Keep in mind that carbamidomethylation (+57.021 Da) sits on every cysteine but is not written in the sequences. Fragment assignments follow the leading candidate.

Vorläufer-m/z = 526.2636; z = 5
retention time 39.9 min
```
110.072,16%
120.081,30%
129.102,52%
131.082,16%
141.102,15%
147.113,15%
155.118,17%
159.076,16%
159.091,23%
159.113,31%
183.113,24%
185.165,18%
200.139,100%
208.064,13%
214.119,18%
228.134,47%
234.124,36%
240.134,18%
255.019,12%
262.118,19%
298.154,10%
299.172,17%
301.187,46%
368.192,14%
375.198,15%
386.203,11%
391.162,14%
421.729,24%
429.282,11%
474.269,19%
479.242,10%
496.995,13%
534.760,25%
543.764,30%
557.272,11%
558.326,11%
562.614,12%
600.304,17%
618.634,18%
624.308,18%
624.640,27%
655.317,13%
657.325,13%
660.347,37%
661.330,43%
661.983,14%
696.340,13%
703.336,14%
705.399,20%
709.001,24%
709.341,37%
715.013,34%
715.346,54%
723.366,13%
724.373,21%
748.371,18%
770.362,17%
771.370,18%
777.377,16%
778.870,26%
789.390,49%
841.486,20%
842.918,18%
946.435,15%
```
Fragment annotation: 147.113: y1 +K, 301.187: y3 +PG, 429.282: y4 +K, 558.326: y5 +E, 705.399: y6 +F, 421.729: y7^2 +H, 479.242: y8^2 +D, 543.764: y9^2 +E, 600.304: y10^2 +I, 657.325: y11^2 +N, 778.870: y13^2 +DQ, 842.918: y14^2 +K, 624.308: y15^3 +W, 715.013: y18^3 +GSQ, 228.134: b2 +NL, 299.172: b3 +A, 386.203: b4 +S, 129.102: y1-18, 534.760: y9-18^2, 770.362: y13-17^2, 368.192: b4-18, 200.139: a2, 131.082: internal AS-28, 159.076: internal AS, 110.072: H immonium, 120.081: F immonium, 159.091: W immonium, 624.640: y15^3 13C, 715.346: y18^3 13C
Proposed peptides:
1. NLASVGSQWKDQNIEDHFEKPGK - secure, 99%
Mods: none | Monoisotopic mass: 2626.2776 Da | Precursor error: +1.5 ppm | Explained intensity: 52% | Source protein: Zinc finger protein 669 (ZNF669, Q96BR6) | Residues: 125-147 | Order not shown by the fragments: N1-L2, G6-Q8, D11-Q12, P21-G22

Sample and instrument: Species of origin: Homo sapiens. Digestion protease: trypsin. Which fragmentation method? HCD.